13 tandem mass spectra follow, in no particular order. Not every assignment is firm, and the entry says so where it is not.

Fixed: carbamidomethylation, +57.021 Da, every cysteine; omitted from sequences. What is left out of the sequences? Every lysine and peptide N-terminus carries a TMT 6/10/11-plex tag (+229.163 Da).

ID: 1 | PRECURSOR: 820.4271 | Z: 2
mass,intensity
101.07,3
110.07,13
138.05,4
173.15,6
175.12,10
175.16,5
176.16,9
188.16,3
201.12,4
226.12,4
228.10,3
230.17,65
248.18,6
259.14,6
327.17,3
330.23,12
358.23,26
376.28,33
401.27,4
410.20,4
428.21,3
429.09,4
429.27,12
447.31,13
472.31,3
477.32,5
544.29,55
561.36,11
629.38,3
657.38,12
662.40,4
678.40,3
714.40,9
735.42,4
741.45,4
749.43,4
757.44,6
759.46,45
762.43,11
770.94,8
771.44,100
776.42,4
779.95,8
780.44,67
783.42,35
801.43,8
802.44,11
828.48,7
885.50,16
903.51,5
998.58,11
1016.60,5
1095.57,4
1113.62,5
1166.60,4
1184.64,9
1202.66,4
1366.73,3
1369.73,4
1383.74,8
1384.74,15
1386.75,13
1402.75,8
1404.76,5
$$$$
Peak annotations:
  376.28 y1
  447.31 y2
  561.36 y3
  662.40 y4
  759.46 y5
  358.23 b1
  429.27 b2
  544.29 b3
  657.38 b4
  714.40 b5
  741.45 y5-H2O
  828.48 y6-H3PO4
  885.50 y7-H3PO4
  998.58 y8-H3PO4
  1113.62 y9-H3PO4
  1184.64 y10-H3PO4
  783.42 b6-H3PO4
  1095.57 b9-H3PO4
  1166.60 b10-H3PO4
  330.23 a1
  401.27 a2
  629.38 a4
  771.44 precursor-H3PO4++
  101.07 immonium Q
  230.17 cleaved tag
Top hit: QADIGS(ph)PTNAK
Confidence: confident, 99%
Share of listed intensity explained: 63%
Cleavages seen: 10 of 10
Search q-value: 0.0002
Neutral mass: 1638.840 Da

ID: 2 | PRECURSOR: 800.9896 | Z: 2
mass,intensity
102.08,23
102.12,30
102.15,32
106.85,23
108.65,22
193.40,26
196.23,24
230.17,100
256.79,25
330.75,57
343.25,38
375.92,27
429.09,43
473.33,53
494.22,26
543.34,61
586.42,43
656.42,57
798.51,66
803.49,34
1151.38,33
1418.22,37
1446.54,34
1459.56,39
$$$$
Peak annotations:
  473.33 y2
  586.42 y3
  798.51 y5
  343.25 b1
  543.34 b3
  656.42 b4
  803.49 b5
  230.17 cleaved tag
Top hit: LEALFPDLPK
Confidence: confident, 99%
Share of listed intensity explained: 47%
Cleavages seen: 6 of 9
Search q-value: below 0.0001
Neutral mass: 1599.965 Da

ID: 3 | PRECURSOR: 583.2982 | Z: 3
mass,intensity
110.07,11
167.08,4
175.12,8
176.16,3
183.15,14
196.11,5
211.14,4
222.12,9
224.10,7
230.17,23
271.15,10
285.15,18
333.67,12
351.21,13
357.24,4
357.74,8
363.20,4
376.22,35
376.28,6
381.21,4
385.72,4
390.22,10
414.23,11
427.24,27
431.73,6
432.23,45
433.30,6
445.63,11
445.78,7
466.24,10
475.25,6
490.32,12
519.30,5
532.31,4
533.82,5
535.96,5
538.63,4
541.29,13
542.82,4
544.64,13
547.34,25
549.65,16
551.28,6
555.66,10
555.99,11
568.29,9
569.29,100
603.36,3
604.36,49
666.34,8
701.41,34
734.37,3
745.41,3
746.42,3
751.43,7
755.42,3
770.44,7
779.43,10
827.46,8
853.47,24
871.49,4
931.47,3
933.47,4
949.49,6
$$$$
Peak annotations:
  376.28 y1
  433.30 y2
  490.32 y3
  547.34 y4
  604.36 y5
  701.41 y6
  351.21 y6++
  432.23 b2
  569.29 b3
  285.15 b3++
  666.34 b4
  333.67 b4++
  779.43 b5
  390.22 b5++
  770.44 y7-H3PO4
  385.72 y7-H3PO4++
  871.49 y8-H3PO4
  551.28 b3-H2O
  381.21 b5-H2O++
  431.73 b6-H2O++
  949.49 b7-H3PO4
  475.25 b7-H3PO4++
  541.29 a3
  751.43 a5
  183.15 int PL-CO
  211.14 int PL
  110.07 immonium H
  230.17 cleaved tag
Top hit: SDHPLTS(ph)PGGGGK
Confidence: leaning, 80%
Could also be: SDHPLT(ph)SPGGGGK - doubtful, 20%
Neutral mass: 1746.873 Da

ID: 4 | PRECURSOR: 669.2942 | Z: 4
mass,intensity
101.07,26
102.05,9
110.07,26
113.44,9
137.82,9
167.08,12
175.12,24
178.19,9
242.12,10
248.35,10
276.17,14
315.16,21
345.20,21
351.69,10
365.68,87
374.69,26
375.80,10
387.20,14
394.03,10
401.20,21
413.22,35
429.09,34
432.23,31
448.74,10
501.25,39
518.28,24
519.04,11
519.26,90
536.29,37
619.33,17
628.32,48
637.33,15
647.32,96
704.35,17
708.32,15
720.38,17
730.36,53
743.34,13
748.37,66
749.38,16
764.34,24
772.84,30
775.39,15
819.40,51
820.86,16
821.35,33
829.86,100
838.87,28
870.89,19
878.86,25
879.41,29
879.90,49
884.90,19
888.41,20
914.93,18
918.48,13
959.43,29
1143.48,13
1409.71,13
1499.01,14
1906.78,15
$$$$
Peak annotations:
  175.12 y1
  276.17 y2
  413.22 y3
  628.32 y5
  743.34 y6
  959.43 y8
  878.86 y15++
  345.20 b1
  432.23 b2
  519.26 b3
  647.32 b4
  748.37 b5
  819.40 b6
  918.48 b7
  772.84 y14-H3PO4++
  829.86 y15-H3PO4++
  879.41 y16-H3PO4++
  501.25 b3-H2O
  730.36 b5-H2O
  101.07 immonium Q
  110.07 immonium H
  879.90 y16-H3PO4++ isotope
Top hit: DSSQTAVNSASRS(ph)DSEDSQHTR
Confidence: tentative, 45%
Could also be: DSSQTAVNS(ph)ASRSDSEDSQHTR - doubtful, 25%; DSSQTAVNSAS(ph)RSDSEDSQHTR - doubtful, 20%; DSSQTAVNSASRSDS(ph)EDSQHTR - doubtful, 5%
Neutral mass: 2673.148 Da

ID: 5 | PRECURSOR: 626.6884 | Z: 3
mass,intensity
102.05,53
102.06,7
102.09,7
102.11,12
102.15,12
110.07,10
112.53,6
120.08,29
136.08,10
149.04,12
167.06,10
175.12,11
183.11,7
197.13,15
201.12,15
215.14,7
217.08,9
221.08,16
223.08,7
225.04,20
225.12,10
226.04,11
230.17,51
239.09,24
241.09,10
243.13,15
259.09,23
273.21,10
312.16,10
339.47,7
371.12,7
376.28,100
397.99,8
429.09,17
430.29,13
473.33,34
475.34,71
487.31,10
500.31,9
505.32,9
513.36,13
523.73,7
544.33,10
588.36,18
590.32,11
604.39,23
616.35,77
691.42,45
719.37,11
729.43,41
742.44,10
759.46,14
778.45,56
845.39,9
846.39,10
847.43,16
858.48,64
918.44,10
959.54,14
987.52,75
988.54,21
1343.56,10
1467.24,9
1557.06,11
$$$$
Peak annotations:
  376.28 y1
  475.34 y2
  604.39 y3
  691.42 y4
  778.45 y5
  430.29 b2
  487.31 b3
  616.35 b4
  729.43 b5
  858.48 b6
  987.52 b7
  588.36 a4
  183.11 int LS-H2O
  201.12 int LS
  215.14 int EL-CO
  217.08 int SE
  225.12 int EL-H2O
  243.13 int EL
  259.09 int EE
  102.05 immonium E
  230.17 cleaved tag
Top hit: SIGELEELSSEVK
Confidence: confident, 99%
Share of listed intensity explained: 60%
Cleavages seen: 11 of 12
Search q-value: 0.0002
Neutral mass: 1877.043 Da

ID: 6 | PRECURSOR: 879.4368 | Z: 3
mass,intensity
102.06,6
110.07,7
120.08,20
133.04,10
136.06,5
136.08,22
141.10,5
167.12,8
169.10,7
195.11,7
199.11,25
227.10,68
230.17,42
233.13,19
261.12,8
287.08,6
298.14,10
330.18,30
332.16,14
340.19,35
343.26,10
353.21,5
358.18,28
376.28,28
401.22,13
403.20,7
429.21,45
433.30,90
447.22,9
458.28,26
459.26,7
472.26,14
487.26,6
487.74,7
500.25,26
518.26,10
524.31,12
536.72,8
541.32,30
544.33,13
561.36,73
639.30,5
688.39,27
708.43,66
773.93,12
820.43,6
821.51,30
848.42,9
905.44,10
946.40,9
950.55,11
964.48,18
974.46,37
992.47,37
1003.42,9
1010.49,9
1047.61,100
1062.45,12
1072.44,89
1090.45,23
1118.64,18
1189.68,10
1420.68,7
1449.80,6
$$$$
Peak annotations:
  376.28 y1
  433.30 y2
  561.36 y3
  708.43 y4
  821.51 y5
  950.55 y6
  1047.61 y7
  524.31 y7++
  1118.64 y8
  1189.68 y9
  1449.80 y11
  773.93 y12++
  343.26 b1
  458.28 b2
  639.30 b3
  946.40 b5
  1003.42 b6
  1090.45 b7
  544.33 y3-NH3
  541.32 b3-H3PO4
  688.39 b4-H3PO4
  848.42 b5-H3PO4
  905.44 b6-H3PO4
  992.47 b7-H3PO4
  1072.44 b7-H2O
  1420.68 b11-H3PO4
  1062.45 a7
  141.10 int AP-CO
  167.12 int PP-CO
  169.10 int AP
  195.11 int PP
  199.11 int PE-CO
  227.10 int PE
  233.13 int PY-CO
  261.12 int PY
  298.14 int APE
  332.16 int PYA
  340.19 int PEL
  358.18 int PPY
  403.20 int PYAA
  429.21 int PPYA
  487.26 int PELF
  500.25 int PPYAA
  518.26 int ELFQ
  102.06 immonium E
  120.08 immonium F
  133.04 immonium C(cam)
  136.08 immonium Y
  230.17 cleaved tag
Top hit: LDT(ph)FCGSPPYAAPELFQGK
Confidence: confident, 99%
Share of listed intensity explained: 87%
Cleavages seen: 16 of 18
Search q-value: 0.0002
Neutral mass: 2635.289 Da

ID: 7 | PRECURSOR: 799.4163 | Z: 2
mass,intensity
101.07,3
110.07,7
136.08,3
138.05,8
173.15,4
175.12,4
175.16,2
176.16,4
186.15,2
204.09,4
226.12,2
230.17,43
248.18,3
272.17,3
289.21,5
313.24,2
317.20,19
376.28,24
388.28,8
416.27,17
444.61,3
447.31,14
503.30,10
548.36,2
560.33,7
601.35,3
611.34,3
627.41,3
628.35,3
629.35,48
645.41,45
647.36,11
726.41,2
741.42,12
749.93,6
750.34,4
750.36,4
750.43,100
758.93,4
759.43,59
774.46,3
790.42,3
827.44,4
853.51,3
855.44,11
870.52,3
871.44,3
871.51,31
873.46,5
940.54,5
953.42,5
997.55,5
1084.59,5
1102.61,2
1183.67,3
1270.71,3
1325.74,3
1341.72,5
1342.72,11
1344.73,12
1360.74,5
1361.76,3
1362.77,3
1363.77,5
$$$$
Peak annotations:
  376.28 y1
  447.31 y2
  548.36 y3
  645.41 y4
  871.51 y6
  317.20 b1
  416.27 b2
  503.30 b3
  560.33 b4
  953.42 b7
  627.41 y4-H2O
  997.55 y8-H3PO4
  1084.59 y9-H3PO4
  629.35 b5-H3PO4
  855.44 b7-H3PO4
  289.21 a1
  388.28 a2
  750.43 precursor-H3PO4++
  230.17 cleaved tag
Top hit: SVSGS(ph)PEPTAK
Confidence: confident, 99%
Share of listed intensity explained: 62%
Cleavages seen: 9 of 10
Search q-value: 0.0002
Neutral mass: 1596.818 Da

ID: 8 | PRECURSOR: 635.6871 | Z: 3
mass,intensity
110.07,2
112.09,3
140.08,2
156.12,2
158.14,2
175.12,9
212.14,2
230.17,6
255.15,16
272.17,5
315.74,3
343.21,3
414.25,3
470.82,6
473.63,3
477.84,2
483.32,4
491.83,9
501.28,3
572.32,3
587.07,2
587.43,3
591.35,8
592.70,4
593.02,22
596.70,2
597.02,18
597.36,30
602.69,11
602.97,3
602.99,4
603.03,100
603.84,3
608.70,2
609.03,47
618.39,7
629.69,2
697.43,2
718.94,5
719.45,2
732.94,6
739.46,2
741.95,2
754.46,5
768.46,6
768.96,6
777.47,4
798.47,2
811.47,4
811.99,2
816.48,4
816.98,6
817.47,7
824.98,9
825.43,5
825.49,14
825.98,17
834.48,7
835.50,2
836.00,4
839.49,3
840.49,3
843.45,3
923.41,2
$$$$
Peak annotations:
  175.12 y1
  272.17 y2
  343.21 y3
  414.25 y4
  501.28 y5
  572.32 y6
  923.41 y9
  587.43 b1
  491.83 b5++
  255.15 y2-NH3
  825.43 y9-H3PO4
  483.32 b5-NH3++
  618.39 b8-H3PO4++
  697.43 b10-H3PO4++
  732.94 b11-H3PO4++
  768.46 b12-H3PO4++
  816.98 b13-H3PO4++
  603.03 precursor-H3PO4+++
  629.69 precursor-H2O+++
  112.09 immonium R-NH3
  230.17 cleaved tag
  768.96 b12-H3PO4++ isotope
Top hit: KAPARPSS(ph)ASAAPR
Confidence: leaning, 65%
Could also be: KAPARPS(ph)SASAAPR - doubtful, 30%
Neutral mass: 1904.039 Da

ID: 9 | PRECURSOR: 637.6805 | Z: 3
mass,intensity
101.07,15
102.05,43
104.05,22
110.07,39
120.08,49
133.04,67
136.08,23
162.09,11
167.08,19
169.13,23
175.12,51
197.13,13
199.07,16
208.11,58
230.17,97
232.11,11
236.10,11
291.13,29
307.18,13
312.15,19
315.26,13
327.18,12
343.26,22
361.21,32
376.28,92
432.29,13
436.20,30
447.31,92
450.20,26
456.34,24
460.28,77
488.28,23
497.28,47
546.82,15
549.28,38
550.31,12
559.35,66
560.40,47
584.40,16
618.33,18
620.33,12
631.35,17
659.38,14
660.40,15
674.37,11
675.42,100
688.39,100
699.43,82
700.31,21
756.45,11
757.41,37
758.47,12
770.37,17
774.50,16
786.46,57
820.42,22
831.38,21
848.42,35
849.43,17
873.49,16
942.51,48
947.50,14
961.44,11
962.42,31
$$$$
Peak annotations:
  376.28 y1
  447.31 y2
  560.40 y3
  675.42 y4
  343.26 b1
  456.34 b2
  584.40 b3
  699.43 b4
  786.46 b5
  873.49 b6
  942.51 b7-H3PO4
  315.26 a1
  312.15 int PVD
  101.07 immonium Q
  230.17 cleaved tag
Top hit: LLQDSSS(ph)PVDLAK
Confidence: fairly confident, 95%
Share of listed intensity explained: 36%
Cleavages seen: 10 of 12
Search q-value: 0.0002
Neutral mass: 1910.020 Da

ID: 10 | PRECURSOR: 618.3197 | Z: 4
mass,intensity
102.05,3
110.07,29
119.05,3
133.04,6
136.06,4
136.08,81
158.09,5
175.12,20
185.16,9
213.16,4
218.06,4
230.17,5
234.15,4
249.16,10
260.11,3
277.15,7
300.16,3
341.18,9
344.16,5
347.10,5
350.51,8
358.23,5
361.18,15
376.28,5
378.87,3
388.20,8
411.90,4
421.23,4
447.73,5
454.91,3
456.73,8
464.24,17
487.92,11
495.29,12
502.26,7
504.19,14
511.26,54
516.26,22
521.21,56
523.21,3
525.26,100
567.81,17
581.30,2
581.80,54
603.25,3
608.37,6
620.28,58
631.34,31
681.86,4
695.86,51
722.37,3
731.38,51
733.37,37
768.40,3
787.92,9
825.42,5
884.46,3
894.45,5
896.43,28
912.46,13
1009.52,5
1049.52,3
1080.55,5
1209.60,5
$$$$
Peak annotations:
  175.12 y1
  361.18 y3
  521.21 y4
  620.28 y5
  733.37 y6
  896.43 y7
  1009.52 y8
  1080.55 y9
  1209.60 y10
  358.23 b1
  495.29 b2
  608.37 b3
  768.40 b4
  825.42 b5
  912.46 b6
  456.73 b6++
  1049.52 b7
  525.26 b7++
  350.51 b7+++
  581.80 b8++
  388.20 b8+++
  631.34 b9++
  421.23 b9+++
  695.86 b10++
  464.24 b10+++
  731.38 b11++
  487.92 b11+++
  787.92 b12++
  158.09 y1-NH3
  344.16 y3-NH3
  504.19 y4-NH3
  603.25 y5-NH3
  894.45 b6-H2O
  447.73 b6-H2O++
  516.26 b7-H2O++
  722.37 b11-H2O++
  884.46 a6
  185.16 int LV-CO
  213.16 int LV
  218.06 int CG
  249.16 int LY-CO
  260.11 int VC
  277.15 int LY
  300.16 int VEA
  347.10 int CGE
  102.05 immonium E
  110.07 immonium H
  133.04 immonium C(cam)
  136.08 immonium Y
  230.17 cleaved tag
Top hit: QHLCGSHLVEALYLVCGER
Confidence: confident, 99%
Share of listed intensity explained: 88%
Cleavages seen: 17 of 18
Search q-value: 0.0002
Neutral mass: 2469.250 Da

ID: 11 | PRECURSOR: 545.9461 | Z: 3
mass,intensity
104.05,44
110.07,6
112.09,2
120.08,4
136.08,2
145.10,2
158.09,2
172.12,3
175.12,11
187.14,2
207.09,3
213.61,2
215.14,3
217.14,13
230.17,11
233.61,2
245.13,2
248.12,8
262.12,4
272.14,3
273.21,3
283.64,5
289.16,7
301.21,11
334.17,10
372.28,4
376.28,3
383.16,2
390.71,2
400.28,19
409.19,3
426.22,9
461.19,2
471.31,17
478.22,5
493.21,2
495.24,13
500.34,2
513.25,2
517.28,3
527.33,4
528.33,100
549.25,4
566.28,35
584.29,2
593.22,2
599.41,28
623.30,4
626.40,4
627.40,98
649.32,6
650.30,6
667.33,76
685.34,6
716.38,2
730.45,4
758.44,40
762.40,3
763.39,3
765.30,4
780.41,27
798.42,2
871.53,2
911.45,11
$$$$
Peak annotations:
  175.12 y1
  289.16 y2
  426.22 y3
  213.61 y3++
  593.22 y4
  765.30 y6
  383.16 y6++
  301.21 b1
  400.28 b2
  471.31 b3
  528.33 b4
  627.40 b5
  758.44 b6
  871.53 b7
  158.09 y1-NH3
  272.14 y2-NH3
  409.19 y3-NH3
  495.24 y4-H3PO4
  248.12 y4-H3PO4++
  566.28 y5-H3PO4
  283.64 y5-H3PO4++
  667.33 y6-H3PO4
  334.17 y6-H3PO4++
  780.41 y7-H3PO4
  390.71 y7-H3PO4++
  911.45 y8-H3PO4
  273.21 a1
  372.28 a2
  500.34 a4
  599.41 a5
  730.45 a6
  187.14 int IT-CO
  215.14 int IT
  217.14 int MI-CO
  245.13 int MI
  104.05 immonium M
  110.07 immonium H
  112.09 immonium R-NH3
  230.17 cleaved tag
Top hit: AVAGVMITAS(ph)HNR
Confidence: confident, 99%
Share of listed intensity explained: 89%
Cleavages seen: 11 of 12
Neutral mass: 1634.816 Da

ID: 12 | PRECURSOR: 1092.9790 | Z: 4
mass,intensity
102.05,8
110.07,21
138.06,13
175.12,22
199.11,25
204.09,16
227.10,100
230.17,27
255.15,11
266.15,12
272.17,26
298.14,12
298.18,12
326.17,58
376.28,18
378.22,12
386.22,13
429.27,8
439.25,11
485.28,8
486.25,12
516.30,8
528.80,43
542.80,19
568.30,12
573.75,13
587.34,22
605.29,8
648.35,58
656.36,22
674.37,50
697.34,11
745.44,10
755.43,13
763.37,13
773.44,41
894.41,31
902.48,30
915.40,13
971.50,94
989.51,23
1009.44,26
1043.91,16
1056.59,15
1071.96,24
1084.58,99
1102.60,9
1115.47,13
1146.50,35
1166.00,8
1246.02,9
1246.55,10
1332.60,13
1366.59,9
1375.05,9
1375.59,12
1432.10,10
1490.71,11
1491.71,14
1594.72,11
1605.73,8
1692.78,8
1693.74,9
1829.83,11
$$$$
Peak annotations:
  175.12 y1
  272.17 y2
  386.22 y3
  485.28 y4
  648.35 y5
  763.37 y6
  894.41 y7
  1009.44 y8
  1146.50 y9
  573.75 y9++
  1332.60 y11
  915.40 y16++
  1071.96 y19++
  1115.47 y20++
  1166.00 y21++
  1246.02 y22++
  1375.05 y24++
  429.27 b2
  516.30 b3
  587.34 b4
  674.37 b5
  773.44 b6
  902.48 b7
  1366.59 b35+++
  255.15 y2-NH3
  656.36 b5-H2O
  755.43 b6-H2O
  971.50 b8-H3PO4
  1084.58 b9-H3PO4
  1490.71 b12-NH3
  745.44 a6
  199.11 int PT
  227.10 int PE
  326.17 int PEV
  439.25 int IPEV
  568.30 int PEVLE
  697.34 int PEVLEE
  102.05 immonium E
  110.07 immonium H
  230.17 cleaved tag
  1491.71 b12-NH3 isotope
Top hit: AQSASVES(ph)IPEVLEECTSPTDHSDSASVHDMDYVNPR
Confidence: fairly confident, 95%
Share of listed intensity explained: 77%
Cleavages seen: 22 of 36
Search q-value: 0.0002
Neutral mass: 4367.887 Da

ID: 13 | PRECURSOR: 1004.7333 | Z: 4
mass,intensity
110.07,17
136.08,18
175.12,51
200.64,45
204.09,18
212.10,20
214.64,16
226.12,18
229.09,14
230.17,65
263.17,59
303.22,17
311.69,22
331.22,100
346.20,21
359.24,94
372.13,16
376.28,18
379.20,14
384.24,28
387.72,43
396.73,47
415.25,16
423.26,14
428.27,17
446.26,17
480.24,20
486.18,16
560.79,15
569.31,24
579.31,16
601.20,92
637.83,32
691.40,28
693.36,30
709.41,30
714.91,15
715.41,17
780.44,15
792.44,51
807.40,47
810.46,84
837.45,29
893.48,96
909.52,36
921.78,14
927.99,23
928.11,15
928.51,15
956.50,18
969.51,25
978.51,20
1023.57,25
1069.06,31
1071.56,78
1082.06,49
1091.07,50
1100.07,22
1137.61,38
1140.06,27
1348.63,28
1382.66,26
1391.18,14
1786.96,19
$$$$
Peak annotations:
  175.12 y1
  359.24 y3
  837.45 y7
  1071.56 y9
  714.91 y10++
  780.44 y11++
  893.48 y13++
  1140.06 y17++
  331.22 b1
  428.27 b2
  709.41 b5
  810.46 b6
  909.52 b7
  1023.57 b8
  1137.61 b9
  956.50 y8-H2O
  927.99 y14-H3PO4++
  978.51 y15-H3PO4++
  1091.07 y17-H3PO4++
  1391.18 y23-H3PO4++
  691.40 b5-H2O
  792.44 b6-H2O
  303.22 a1
  212.10 int NP
  226.12 int PQ
  229.09 int NN
  372.13 int PGGC
  379.20 int PPPS
  480.24 int PPPST
  486.18 int PGGCN
  579.31 int PPPSTV
  601.20 int PGGCND
  715.41 int PEMK
  110.07 immonium H
  136.08 immonium Y
  230.17 cleaved tag
Top hit: TPPPSTVNNPGGCNDPQTS(ph)PEMKPHSYLDAIR
Confidence: confident, 98%
Share of listed intensity explained: 63%
Cleavages seen: 15 of 31
Neutral mass: 4014.904 Da

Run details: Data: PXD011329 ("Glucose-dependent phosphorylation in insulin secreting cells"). The sample was prepared from Rattus norvegicus. Digestion enzyme: trypsin. Instrument for these spectra: LTQ Orbitrap Elite.